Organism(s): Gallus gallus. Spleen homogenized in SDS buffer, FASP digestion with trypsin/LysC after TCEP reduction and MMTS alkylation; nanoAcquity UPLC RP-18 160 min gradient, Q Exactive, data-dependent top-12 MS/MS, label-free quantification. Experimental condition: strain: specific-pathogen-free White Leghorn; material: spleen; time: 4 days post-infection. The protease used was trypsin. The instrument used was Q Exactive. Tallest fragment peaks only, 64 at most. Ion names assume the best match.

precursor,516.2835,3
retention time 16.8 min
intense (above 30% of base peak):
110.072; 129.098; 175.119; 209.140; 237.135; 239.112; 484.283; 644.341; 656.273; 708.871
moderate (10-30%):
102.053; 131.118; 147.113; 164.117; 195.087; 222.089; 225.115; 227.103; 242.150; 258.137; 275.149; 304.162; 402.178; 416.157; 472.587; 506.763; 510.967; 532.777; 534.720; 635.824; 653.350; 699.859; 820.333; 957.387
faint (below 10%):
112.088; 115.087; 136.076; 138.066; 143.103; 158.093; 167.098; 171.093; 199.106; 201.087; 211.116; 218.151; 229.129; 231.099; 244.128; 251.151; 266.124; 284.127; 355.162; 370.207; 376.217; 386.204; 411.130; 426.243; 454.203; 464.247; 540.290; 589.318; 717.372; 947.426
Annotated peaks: 110.072 = immonium H, 147.113 = y1, 242.150 = b2, 370.207 = b3, 386.204 = y3-NH3, 464.247 = y7^2+, 532.777 = y8^2+, 540.290 = y4, 589.318 = y9^2+, 653.350 = y10^2+, 708.871 = y11-NH3^2+, 717.372 = y11^2+
Sequence: LQQLHHLHHQQK - near certain, 99%
PTMs: none
Chemical formula: C68H107N25O17
Calculated mass: 1545.8277 Da
Bond coverage: 7 of 11
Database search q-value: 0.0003
Precursor neutral mass: 1545.829 Da